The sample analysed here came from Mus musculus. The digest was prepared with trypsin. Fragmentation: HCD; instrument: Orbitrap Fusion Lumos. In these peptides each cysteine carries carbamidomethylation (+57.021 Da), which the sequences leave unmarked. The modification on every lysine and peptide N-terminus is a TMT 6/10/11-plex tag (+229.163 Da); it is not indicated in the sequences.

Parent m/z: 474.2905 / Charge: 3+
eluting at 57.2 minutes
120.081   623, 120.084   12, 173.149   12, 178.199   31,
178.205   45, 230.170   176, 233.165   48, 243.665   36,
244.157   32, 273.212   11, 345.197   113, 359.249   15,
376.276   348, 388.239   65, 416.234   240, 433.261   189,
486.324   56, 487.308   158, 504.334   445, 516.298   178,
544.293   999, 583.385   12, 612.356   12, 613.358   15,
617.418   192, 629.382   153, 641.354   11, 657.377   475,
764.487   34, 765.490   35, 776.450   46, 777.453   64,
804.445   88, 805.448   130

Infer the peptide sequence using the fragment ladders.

From precursor m/z 474.2905 and charge 3+, the neutral mass comes to 1419.850 Da.

Start at 19.018 (water plus a proton) and follow the y series from the C-terminus:
y1 376.276: +357.258 = K(+229.16)
y2 504.334: +128.058 = Q
y3 617.418: +113.084 = L/I
y4 764.487: +147.069 = F
Gap between the last y ion and the whole peptide (MH+): 656.37 = a gap (residues unknown)

b series (read from the N-terminus; start 1.007, a proton):
b1 345.197: +344.190 = D with the terminal +229.16
b2 416.234: +71.037 = A
b3 544.293: +128.059 = Q
b4 657.377: +113.084 = L/I
b5 804.445: +147.068 = F
Remainder from the last b ion to MH+ minus water: 598.40 = a gap (residues unknown)

The match is the peptide DAQLFIQK. Its calculated mass is 1419.849 Da. Note that the steps do not separate L from I.

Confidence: 99%
Fragment annotation: 544.293 is b(3), 120.081 is imm(F), 657.377 is b(4), 504.334 is y(2), 376.276 is y(1), 416.234 is b(2), 617.418 is y(3), 516.298 is a(3), 230.170 is tag ion, 487.308 is y(2)-NH3, 629.382 is a(4), 345.197 is b(1), 804.445 is b(5), 388.239 is a(2), 486.324 is y(2)-H2O, 776.450 is a(5), 764.487 is y(4), 244.157 is y(2)-NH3 2+, 359.249 is y(1)-NH3